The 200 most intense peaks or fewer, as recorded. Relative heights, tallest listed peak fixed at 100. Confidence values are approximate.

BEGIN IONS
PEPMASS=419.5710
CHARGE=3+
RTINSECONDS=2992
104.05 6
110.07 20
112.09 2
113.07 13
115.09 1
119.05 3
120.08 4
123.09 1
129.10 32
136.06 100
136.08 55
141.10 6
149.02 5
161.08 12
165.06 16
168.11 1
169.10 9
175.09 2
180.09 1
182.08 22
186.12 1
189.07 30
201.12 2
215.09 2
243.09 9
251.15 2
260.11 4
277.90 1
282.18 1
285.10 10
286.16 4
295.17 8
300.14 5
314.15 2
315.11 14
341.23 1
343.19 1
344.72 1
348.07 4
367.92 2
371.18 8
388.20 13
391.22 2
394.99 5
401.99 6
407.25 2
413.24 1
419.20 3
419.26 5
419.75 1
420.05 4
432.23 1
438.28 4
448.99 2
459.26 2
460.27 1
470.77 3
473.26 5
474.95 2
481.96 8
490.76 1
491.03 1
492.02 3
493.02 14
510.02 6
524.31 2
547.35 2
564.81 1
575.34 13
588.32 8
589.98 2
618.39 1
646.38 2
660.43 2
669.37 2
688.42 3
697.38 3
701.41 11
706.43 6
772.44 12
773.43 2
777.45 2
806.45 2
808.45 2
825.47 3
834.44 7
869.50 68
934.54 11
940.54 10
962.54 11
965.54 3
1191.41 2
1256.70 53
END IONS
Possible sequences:
1) KGMAPALRHLY	99%
Modifications: none | Formula: C57H93N17O13S | Monoisotopic mass: 1255.6859 Da | Precursor error: +4.1 ppm | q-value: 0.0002 | From protein: Plasminogen activator inhibitor 1 (SERPINE1, P05121) | Protein's organism: Homo sapiens | Measured neutral mass: 1255.691 Da
Interpreted peaks: y1 = 182.08; y2 = 295.17; y3 = 432.23; y4 = 588.32; y5 = 701.41; y6 = 772.44; y7 = 869.50; y8 = 940.54; y8(2+) = 470.77; y10(2+) = 564.81; b2 = 186.12; b4 = 388.20; b7 = 669.37; b8 = 825.47; b8(2+) = 413.24; b9 = 962.54; y4-NH3(2+) = 286.16; b2-H2O = 168.11; b2-NH3 = 169.10; b3-NH3 = 300.14; b4-NH3 = 371.18; b8-NH3 = 808.45; b9-NH3(2+) = 473.26; a9 = 934.54; prec = 1256.70; int GMA = 260.11; int PAL = 282.18; int ALR = 341.23; int PALR = 438.28; int PALRH = 575.34; int PALRHL = 688.42; immonium M = 104.05; immonium H = 110.07; immonium R-NH3 = 112.09; immonium Y = 136.08

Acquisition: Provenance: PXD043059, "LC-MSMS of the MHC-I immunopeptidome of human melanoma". Organism: Homo sapiens. The peptides went into the measurement without being digested by a protease. Spectrometer: orbitrap.